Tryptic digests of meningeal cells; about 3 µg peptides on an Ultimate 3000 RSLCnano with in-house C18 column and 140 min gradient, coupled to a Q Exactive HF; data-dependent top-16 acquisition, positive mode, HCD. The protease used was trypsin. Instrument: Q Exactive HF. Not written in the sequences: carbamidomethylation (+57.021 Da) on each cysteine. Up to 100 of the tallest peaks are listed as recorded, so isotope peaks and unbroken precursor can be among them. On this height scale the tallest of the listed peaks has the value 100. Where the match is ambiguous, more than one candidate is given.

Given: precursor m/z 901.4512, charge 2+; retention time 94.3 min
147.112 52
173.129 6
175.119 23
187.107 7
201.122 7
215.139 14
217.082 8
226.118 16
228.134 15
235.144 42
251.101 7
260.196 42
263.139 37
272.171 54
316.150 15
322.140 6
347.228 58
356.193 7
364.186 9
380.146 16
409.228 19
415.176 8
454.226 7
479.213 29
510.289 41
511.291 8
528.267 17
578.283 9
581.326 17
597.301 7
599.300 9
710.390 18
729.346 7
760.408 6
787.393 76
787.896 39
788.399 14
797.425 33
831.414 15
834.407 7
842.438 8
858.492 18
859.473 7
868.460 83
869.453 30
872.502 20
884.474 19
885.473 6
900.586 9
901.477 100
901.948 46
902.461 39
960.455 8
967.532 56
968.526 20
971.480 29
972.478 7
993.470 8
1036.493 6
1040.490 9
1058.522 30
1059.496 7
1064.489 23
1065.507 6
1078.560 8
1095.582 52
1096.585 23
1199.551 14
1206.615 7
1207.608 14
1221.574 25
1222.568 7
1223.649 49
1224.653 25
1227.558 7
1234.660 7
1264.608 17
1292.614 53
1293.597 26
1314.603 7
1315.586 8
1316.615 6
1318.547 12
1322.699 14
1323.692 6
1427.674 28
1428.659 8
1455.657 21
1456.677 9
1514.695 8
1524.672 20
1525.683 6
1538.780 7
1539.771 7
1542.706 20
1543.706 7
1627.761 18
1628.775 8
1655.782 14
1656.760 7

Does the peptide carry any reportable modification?
None to report.

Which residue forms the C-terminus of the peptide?
K, that is, lysine.

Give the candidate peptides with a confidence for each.
IDTRNELESYAYSLK (99%)

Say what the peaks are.
y(1)	147.11
a(2)	201.12
y(2)	260.20
int(SYA)	322.14
y(3)	347.23
int(YSL)	364.19
int(ESY)	380.15
y(4)	510.29
y(4) iso1	511.29
y(9)-18(2+)	528.27
y(5)	581.33
b(6)	729.35
y(13)(2+)	787.39
y(13)(2+) iso1	787.90
y(13)(2+) iso2	788.40
y(7)	831.41
b(7)	842.44
y(8)	960.46
b(8)	971.48
b(8) iso1	972.48
b(9)-18	1040.49
b(9)	1058.52
b(10)	1221.57
b(10) iso1	1222.57
a(11)	1264.61
b(11)	1292.61
y(11)	1316.62
a(12)	1427.67
b(12)	1455.66
b(13)-18	1524.67
b(13)-18 iso1	1525.68
b(13)	1542.71
b(13) iso1	1543.71
b(14)	1655.78

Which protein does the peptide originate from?
Endoplasmic reticulum chaperone BiP (HSPA5, P11021), residues 559 to 573.

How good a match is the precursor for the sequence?
The error is -0.9 ppm relative to the theoretical m/z of 901.4520.

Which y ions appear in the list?
y1, y2, y3, y4, y5, y7, y8, y11 and y13.

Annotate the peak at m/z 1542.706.
The peak at m/z 1542.706 is the ion b(13), which here means the first 13 residues (IDTRNELESYAYS), charge 1+.